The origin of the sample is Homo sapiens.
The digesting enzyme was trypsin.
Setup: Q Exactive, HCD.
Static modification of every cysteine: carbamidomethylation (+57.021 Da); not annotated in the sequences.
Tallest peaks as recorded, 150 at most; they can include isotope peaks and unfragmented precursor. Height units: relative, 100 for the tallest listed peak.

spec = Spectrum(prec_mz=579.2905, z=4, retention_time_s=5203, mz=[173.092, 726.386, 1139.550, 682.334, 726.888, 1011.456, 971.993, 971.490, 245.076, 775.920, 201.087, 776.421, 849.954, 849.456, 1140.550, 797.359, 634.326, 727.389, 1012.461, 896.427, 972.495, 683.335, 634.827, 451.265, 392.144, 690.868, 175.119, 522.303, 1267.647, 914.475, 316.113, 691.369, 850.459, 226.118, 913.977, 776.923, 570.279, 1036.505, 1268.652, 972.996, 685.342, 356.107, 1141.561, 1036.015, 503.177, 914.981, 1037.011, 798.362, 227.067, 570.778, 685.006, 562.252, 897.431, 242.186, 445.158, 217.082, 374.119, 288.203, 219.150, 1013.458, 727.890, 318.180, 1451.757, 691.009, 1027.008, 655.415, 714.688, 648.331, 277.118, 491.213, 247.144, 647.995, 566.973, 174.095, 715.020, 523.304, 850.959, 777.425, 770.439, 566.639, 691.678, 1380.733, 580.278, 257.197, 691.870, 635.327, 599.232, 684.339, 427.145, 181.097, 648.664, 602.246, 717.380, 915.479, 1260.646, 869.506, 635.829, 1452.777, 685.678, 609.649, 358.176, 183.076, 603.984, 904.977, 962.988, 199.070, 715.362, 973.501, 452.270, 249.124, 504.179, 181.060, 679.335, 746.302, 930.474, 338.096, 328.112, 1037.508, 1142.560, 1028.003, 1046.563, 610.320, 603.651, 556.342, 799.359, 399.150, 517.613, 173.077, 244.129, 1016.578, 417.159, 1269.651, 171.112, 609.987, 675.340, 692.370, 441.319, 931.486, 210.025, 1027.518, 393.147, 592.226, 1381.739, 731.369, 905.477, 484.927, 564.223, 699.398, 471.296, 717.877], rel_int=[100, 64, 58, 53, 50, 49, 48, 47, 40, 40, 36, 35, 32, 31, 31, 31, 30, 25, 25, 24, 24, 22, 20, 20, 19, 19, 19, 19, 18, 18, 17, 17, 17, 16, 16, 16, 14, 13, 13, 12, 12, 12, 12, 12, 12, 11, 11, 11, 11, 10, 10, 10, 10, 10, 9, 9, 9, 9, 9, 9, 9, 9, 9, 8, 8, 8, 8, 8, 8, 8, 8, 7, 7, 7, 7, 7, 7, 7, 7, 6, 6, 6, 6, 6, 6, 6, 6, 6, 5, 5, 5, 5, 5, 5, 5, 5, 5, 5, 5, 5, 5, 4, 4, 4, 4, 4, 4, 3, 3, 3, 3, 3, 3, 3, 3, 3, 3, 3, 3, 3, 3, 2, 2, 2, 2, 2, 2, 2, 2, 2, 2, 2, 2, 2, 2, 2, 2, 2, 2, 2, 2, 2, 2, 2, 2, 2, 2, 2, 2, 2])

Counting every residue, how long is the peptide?
Length: 20 residues.

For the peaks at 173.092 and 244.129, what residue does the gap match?
Here the gap is 71.037, a match for alanine (A) with its residue mass of 71.037.

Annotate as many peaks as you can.
y1 175.12, y2 288.20, y3 451.27, y4 522.30, y5 682.33, y6 797.36, y7 896.43, y8 1011.46, y9 1139.55, y9^2 570.28, y10 1267.65, y10^2 634.33, y11 1380.73, y11^2 690.87, y12 1451.76, y12^2 726.39, y13^2 775.92, y13^3 517.61, y14^2 849.46, y14^3 566.64, y15^2 913.98, y15^3 609.65, y16^2 971.49, y16^3 648.00, y17^2 1036.02, y17^3 691.01, y18^3 714.69, b2 173.09, b3 244.13, y12-H2O^2 717.38, y15-H2O^2 904.98, y17-H2O^2 1027.01, b3-H2O 226.12, b6-H2O 599.23, b7-H2O 746.30, internal-VA 171.11, internal-AE-H2O 183.08, internal-AE 201.09, internal-EN[Deamidated]-CO 217.08, internal-FV-CO 219.15, internal-EN[Deamidated]-H2O 227.07, internal-LK 242.19, internal-EN[Deamidated] 245.08, internal-FV 247.14, internal-EF-CO 249.12, internal-KK 257.20, internal-EF 277.12, internal-AEN[Deamidated] 316.11, internal-FVA 318.18, internal-EN[Deamidated]E-H2O 356.11, internal-EN[Deamidated]E 374.12, internal-N[Deamidated]EF 392.14, internal-TAEN[Deamidated] 417.16, internal-ALKK 441.32, internal-AEN[Deamidated]E 445.16, internal-N[Deamidated]EFV 491.21, b2 iso1 174.10, internal-N[Deamidated]EF iso1 393.15, y3 iso1 452.27, y4 iso1 523.30, y14^3 iso1 566.97, y9^2 iso1 570.78, y15^3 iso1 609.99, y15^3 iso2 610.32, y10^2 iso1 634.83, y10^2 iso2 635.33, y10^2 iso3 635.83, y16^3 iso1 648.33, y16^3 iso2 648.66, y5 iso1 683.34, y5 iso2 684.34, y11^2 iso1 691.37, y11^2 iso2 691.87, y11^2 iso3 692.37, y18^3 iso1 715.02, y12-H2O^2 iso1 717.88, y12^2 iso1 726.89, y12^2 iso2 727.39, y12^2 iso3 727.89, y13^2 iso1 776.42, y13^2 iso2 776.92, y13^2 iso3 777.43, y6 iso1 798.36, y6 iso2 799.36, y14^2 iso1 849.95, y14^2 iso2 850.46, y14^2 iso3 850.96, y7 iso1 897.43, y15-H2O^2 iso1 905.48, y15^2 iso1 914.48, y15^2 iso2 914.98, y15^2 iso3 915.48, y16^2 iso1 971.99, y16^2 iso2 972.50, y16^2 iso3 973.00, y8 iso1 1012.46, y8 iso2 1013.46, y17-H2O^2 iso1 1027.52, y9 iso1 1140.55, y9 iso2 1141.56, y9 iso3 1142.56, y10 iso1 1268.65, y10 iso2 1269.65, y11 iso1 1381.74

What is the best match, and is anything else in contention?
1) ATAEN[Deamidated]EFVALKKDVDCAYLR (almost certain, 99%)

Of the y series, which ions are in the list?
y1, y2, y3, y4, y5, y6, y7, y8, y9, y10, y11, y12, y13, y14, y15, y16, y17 and y18.